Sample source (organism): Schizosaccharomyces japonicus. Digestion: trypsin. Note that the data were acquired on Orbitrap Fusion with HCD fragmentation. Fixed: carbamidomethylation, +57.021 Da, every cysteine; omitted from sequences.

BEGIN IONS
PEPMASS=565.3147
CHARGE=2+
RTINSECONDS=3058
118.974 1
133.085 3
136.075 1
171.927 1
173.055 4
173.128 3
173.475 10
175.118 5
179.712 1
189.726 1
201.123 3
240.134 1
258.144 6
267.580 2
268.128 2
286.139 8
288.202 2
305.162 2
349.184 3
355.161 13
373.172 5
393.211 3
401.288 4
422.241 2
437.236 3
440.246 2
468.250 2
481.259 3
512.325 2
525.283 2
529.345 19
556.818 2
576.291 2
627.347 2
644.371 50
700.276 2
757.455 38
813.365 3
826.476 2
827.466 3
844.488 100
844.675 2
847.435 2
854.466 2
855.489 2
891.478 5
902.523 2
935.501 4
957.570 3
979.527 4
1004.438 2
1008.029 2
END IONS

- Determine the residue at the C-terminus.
  Arginine (R)

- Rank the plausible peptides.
  DGLSIDQLIR (very strong)

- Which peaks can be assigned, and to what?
  844.488 [y(7)]; 644.371 [y(5)]; 757.455 [y(6)]; 529.345 [y(4)]; 355.161 [b(4)-18]; 286.139 [b(3)]; 258.144 [a(3)]; 373.172 [b(4)]; 175.118 [y(1)]; 173.055 [b(2)]; 401.288 [y(3)]; 957.570 [y(8)]; 173.128 [internal-LS-28]; 827.466 [y(7)-17]; 201.123 [internal-LS]; 627.347 [y(5)-17]; 826.476 [y(7)-18]; 268.128 [b(3)-18]; 288.202 [y(2)]

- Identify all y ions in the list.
  y1, y2, y3, y4, y5, y6, y7 and y8.

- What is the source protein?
  Inosine-5'-monophosphate dehydrogenase (gua1, B6K0A5), residues 21 to 30.

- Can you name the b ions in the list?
  b2, b3 and b4.

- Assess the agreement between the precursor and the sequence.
  From the calculated m/z, 565.3142, an error of +0.8 ppm follows.